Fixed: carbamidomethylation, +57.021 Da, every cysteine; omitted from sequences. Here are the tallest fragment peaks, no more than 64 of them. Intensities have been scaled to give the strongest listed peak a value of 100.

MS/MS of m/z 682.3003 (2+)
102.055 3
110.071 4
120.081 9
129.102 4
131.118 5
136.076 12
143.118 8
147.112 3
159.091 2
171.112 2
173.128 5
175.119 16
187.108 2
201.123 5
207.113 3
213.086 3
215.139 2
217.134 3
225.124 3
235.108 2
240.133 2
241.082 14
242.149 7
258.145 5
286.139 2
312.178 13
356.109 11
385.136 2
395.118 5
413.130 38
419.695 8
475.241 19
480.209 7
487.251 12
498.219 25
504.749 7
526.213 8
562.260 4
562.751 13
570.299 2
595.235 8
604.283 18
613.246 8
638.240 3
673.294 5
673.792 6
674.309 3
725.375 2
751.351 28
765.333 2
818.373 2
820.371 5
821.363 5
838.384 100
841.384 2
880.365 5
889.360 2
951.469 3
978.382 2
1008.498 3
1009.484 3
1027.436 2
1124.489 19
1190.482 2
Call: [-17.0265]-QEDGISFEYHR 99%
Calculated mass: 1362.5840 Da | Precursor mass error: +1.5 ppm | Share of listed intensity explained: 78% | Bond coverage: 9 of 10
Peak labels:
| m/z | ion |
|---|---|
| 102.06 | Imm-E |
| 110.07 | Imm-H |
| 120.08 | Imm-F |
| 136.08 | Imm-Y |
| 143.12 | internal-GI-CO |
| 171.11 | internal-GI |
| 173.13 | internal-IS-CO |
| 175.12 | y1 |
| 201.12 | internal-IS |
| 207.11 | internal-SF-CO |
| 213.09 | a2 |
| 235.11 | internal-SF |
| 240.13 | internal-GIS-H2O |
| 241.08 | b2 |
| 258.15 | internal-GIS |
| 286.14 | internal-DGI |
| 312.18 | y2 |
| 356.11 | b3 |
| 385.14 | a4 |
| 395.12 | b4-H2O |
| 413.13 | b4 |
| 419.70 | y6^2+ |
| 475.24 | y3 |
| 498.22 | a5 |
| 504.75 | y8^2+ |
| 526.21 | b5 |
| 562.26 | y9^2+ |
| 604.28 | y4 |
| 613.25 | b6 |
| 673.29 | precursor-H2O^2+ |
| 673.79 | precursor-NH3^2+ |
| 751.35 | y5 |
| 820.37 | y6-H2O |
| 821.36 | y6-NH3 |
| 838.38 | y6 |
| 889.36 | b8 |
| 951.47 | y7 |
| 1008.50 | y8 |

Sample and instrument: The sample comes from Homo sapiens. Sample conditions: material: FFPE prostate tissue; extract: whole cell protein extract; method: super-SILAC spike-in, SAX fractionation, Q Exactive. Fragmentation by HCD.